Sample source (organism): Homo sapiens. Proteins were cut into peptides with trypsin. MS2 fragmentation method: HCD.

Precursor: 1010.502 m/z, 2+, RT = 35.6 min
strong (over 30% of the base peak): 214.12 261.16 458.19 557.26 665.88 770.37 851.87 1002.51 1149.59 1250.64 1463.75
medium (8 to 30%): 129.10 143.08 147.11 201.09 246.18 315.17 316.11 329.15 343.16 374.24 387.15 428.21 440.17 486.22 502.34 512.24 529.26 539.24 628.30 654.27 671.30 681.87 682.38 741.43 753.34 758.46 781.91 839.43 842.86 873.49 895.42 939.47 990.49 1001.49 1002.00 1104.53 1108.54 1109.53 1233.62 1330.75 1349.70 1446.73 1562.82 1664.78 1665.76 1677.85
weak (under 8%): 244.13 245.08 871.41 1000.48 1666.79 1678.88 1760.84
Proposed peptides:
  AAAEDVNVTFEDQQKINK (prob. 0.99)
PTMs: none
Elemental formula: C86H138N24O32
Bonds covered: 15 of 17
Protein's organism: Homo sapiens
Marked peaks: y1-H2O = 129.10 | b2 = 143.08 | y1 = 147.11 | internal AE = 201.09 | b3 = 214.12 | y2-NH3 = 244.13 | internal ED = 245.08 | y2 = 261.16 | a4 = 315.17 | internal AED = 316.11 | internal DVN = 329.15 | b4 = 343.16 | y3 = 374.24 | internal AAED = 387.15 | internal DVNV = 428.21 | b5-H2O = 440.17 | b5 = 458.19 | y4 = 502.34 | a6 = 529.26 | b6-H2O = 539.24 | b6 = 557.26 | b7-NH3 = 654.27 | b7 = 671.30 | y6-NH3 = 741.43 | b8-NH3 = 753.34 | y6 = 758.46 | b8 = 770.37 | y13++ = 781.91 | y14++ = 839.43 | b9 = 871.41 | y7 = 873.49 | y15-NH3++ = 895.42 | y16++ = 939.47 | b10-H2O = 1000.48 | prec-H2O++ = 1001.49 | prec-NH3++ = 1002.00 | y8 = 1002.51 | y9 = 1149.59 | y10-NH3 = 1233.62 | y10 = 1250.64 | y11 = 1349.70 | y12-NH3 = 1446.73 | y12 = 1463.75 | y13 = 1562.82 | y14 = 1677.85